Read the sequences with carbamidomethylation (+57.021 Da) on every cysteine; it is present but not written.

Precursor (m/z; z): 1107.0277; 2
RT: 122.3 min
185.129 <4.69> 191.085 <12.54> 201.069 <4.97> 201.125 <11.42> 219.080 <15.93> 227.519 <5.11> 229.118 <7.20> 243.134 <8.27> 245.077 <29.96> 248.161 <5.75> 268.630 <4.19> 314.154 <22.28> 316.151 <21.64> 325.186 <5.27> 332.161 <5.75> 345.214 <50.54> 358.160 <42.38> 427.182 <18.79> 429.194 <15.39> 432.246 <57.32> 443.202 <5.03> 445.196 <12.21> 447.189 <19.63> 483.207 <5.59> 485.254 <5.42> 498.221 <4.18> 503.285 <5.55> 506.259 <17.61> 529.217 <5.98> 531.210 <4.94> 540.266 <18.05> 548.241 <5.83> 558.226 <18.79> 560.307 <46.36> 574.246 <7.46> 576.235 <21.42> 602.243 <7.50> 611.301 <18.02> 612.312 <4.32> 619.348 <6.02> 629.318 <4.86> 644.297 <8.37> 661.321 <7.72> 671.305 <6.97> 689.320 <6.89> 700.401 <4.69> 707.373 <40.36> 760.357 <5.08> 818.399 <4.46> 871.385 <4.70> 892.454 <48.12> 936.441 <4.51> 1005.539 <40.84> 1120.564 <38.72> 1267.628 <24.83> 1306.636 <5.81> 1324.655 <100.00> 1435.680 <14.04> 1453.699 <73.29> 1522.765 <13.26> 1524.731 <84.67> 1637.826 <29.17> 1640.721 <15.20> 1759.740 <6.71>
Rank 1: MSLDELAEGFDLGQFGASPTK
Confidence: firm, 99%
Runners-up: none close
PTMs: none
Chemical formula: C97H149N23O34S
Precursor error: +2.3 ppm
Intensity explained: 82%
Backbone bonds with an ion: 17 of 20
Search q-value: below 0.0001
From protein: Glutamate--tRNA ligase 1 (gltX1, A1B0F1)
Location: 279-299
Stretches of unproven order: M1-S2, G13-Q14, T20-K21
Peak labels: y13 at 1324.655, y15 at 1524.731, y14 at 1453.699, y4 at 432.246, y3 at 345.214, y9 at 892.454, y6 at 560.307, LDE internal at 358.160, y10 at 1005.539, y7 at 707.373, y11 at 1120.564, DE internal at 245.077, y16 at 1637.826, y12 at 1267.628, b3-H2O at 314.154, SLD internal at 316.151, b5 at 576.235, b4 at 447.189, b5-H2O at 558.226, b2 at 219.080, y14-H2O at 1435.680, a2 at 191.085, SLDE internal at 445.196, SL internal at 201.125, EL internal at 243.134, a6 at 661.321, LD internal at 229.118, b6-H2O at 671.305, b6 at 689.320, a5 at 548.241, y13-H2O at 1306.636, y2 at 248.161, b3 at 332.161, y5 at 503.285, b7 at 760.357, b2-H2O at 201.069, b8-H2O at 871.385, LA internal at 185.129, y8-NH3 at 818.399

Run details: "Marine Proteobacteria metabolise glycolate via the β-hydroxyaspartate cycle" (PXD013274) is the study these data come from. The sample under study is from Paracoccus denitrificans PD1222. Recorded for this sample: strain: PD1222; material: cells; time: mid-exponential phase; extract: SDS lysate, tryptic peptides (SP3). The sample was digested using trypsin. Mass spectrometer: Q Exactive.